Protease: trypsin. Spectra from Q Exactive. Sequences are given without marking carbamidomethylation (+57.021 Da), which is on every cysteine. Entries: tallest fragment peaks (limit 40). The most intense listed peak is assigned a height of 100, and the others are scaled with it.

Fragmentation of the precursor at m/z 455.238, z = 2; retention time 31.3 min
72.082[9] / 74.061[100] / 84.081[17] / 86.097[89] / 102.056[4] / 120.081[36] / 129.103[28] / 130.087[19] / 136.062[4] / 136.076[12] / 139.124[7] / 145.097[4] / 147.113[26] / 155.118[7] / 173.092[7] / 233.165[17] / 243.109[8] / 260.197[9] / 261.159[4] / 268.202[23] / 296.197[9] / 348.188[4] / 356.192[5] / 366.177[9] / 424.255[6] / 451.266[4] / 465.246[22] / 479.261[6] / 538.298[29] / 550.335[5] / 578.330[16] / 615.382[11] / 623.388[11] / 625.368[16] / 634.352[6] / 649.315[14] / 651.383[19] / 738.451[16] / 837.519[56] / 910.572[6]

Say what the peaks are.
immonium V = 72.082, immonium K-17 = 84.081, immonium L/I = 86.097, immonium F = 120.081, y1-18 = 129.103, y1-17 = 130.087, y1 = 147.113, a2 = 233.165, b2 = 261.159, b3 = 348.188, b6 = 649.315

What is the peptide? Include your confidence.
FLSVDSNK
ID confidence: near certain
Lower-ranked matches: none

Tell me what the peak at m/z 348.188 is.
The ion observed at m/z 348.188 is b3. It represents the first 3 residues (FLS), charge 1+.

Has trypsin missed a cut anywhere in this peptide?
None.